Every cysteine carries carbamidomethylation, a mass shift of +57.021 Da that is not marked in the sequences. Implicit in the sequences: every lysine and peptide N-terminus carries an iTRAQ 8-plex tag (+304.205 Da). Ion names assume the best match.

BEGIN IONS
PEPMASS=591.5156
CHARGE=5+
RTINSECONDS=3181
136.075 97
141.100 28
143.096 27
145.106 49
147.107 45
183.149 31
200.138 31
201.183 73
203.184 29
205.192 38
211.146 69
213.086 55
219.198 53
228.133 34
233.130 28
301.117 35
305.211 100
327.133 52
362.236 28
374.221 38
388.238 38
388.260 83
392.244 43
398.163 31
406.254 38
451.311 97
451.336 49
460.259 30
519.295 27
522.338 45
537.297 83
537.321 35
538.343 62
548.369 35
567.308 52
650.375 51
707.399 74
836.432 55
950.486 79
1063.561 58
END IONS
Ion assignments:
| m/z | ion |
|---|---|
| 451.311 | y1 +K |
| 460.259 | y6^2+ |
| 406.254 | b1 +T |
| 537.297 | b2 +M |
| 650.375 | b3 +L |
| 707.399 | b4 +G |
| 836.432 | b5 +E |
| 950.486 | b6 +N |
| 1063.561 | b7 +L |
| 519.295 | b2-H2O |
| 398.163 | internal PDNA |
| 567.308 | internal PLVEQ |
| 136.075 | immonium Y |
| 305.211 | tag ion |
Top candidate: TMLGENLYPLVEQLEPDNAAK
Conf.: highly likely, 90%
Also possible: -
Calculated mass: 2952.5728 Da; Error: -10.5 ppm; Taxon: Arachis hypogaea; Measured neutral mass: 2952.542 Da; Order not shown by the fragments: Y8-E15, P16-A20

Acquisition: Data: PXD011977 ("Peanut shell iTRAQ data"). Species: Arachis hypogaea. Sample conditions: run type: fraction series; material: shell; extract: high-pH reversed-phase peptide fraction; itraq channels: mixed treatment conditions. Protease for the digest: trypsin. Measurements were performed with TripleTOF 5600 as the instrument.